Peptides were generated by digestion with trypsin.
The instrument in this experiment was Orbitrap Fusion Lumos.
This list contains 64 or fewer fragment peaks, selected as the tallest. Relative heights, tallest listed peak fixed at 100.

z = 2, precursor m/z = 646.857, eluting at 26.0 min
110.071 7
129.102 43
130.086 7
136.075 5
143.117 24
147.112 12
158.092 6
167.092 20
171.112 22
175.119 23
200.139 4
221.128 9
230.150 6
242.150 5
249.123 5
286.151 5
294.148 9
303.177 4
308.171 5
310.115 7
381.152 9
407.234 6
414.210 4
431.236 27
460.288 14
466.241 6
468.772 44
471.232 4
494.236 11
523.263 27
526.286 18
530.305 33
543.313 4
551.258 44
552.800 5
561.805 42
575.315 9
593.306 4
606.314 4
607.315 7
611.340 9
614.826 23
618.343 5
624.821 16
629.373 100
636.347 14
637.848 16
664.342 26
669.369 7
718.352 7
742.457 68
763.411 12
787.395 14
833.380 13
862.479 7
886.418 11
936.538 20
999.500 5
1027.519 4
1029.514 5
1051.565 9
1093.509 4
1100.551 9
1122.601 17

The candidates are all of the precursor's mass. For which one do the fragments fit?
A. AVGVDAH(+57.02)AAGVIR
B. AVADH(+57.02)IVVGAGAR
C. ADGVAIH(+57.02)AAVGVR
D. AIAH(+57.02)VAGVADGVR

It is B, AVADH(+57.02)IVVGAGAR. b and y ion matches: 5 for A, 19 for B, 2 for C and 2 for D.

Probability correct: 90%
Annotated peaks:
immonium H	110.071
a2+	143.117
y1-NH3+	158.092
b2+	171.112
y1+	175.119
b3+	242.150
y3-NH3+	286.151
y3+	303.177
int(H(+57.02)I)	308.171
int(DH(+57.02))	310.115
int(ADH(+57.02))	381.152
y5-NH3+	414.210
y5+	431.236
y9++	468.772
int(ADH(+57.02)I)	494.236
a5+	523.263
y10++	526.286
y6+	530.305
b5+	551.258
y11-H2O++	552.800
y11++	561.805
y12++	611.340
y7+	629.373
a6+	636.347
p-H2O++	637.848
b6+	664.342
y8+	742.457
b7+	763.411
b8+	862.479
y9+	936.538
y10+	1051.565
y11+	1122.601